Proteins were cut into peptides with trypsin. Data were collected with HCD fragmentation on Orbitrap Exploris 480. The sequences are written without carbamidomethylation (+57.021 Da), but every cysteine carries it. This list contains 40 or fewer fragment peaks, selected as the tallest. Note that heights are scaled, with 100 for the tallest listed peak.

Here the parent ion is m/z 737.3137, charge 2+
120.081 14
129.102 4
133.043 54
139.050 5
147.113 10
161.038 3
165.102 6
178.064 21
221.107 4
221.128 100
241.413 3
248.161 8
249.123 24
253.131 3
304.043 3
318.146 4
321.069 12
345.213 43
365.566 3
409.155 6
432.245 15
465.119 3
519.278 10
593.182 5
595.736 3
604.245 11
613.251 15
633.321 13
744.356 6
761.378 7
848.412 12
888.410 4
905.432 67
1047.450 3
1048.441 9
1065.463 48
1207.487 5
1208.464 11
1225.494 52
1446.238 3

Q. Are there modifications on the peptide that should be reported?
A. Modifications to report: none.

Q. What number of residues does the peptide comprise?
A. Residues: 13.

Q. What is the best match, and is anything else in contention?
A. TFCCGSQNSSPTK [0.90]

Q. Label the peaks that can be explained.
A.
221.128 a2
905.432 y9
133.043 Imm-C(cam)
1225.494 y11
1065.463 y10
345.213 y3
249.123 b2
432.245 y4
613.251 y11^2+
120.081 Imm-F
633.321 y6
321.069 int. CC
848.412 y8
604.245 y11-H2O^2+
519.278 y5
147.113 y1
1048.441 y10-NH3
248.161 y2
761.378 y7
409.155 b3
744.356 y7-NH3
1207.487 y11-H2O
129.102 y1-H2O
888.410 y9-NH3
1047.450 y10-H2O
465.119 int. CCGS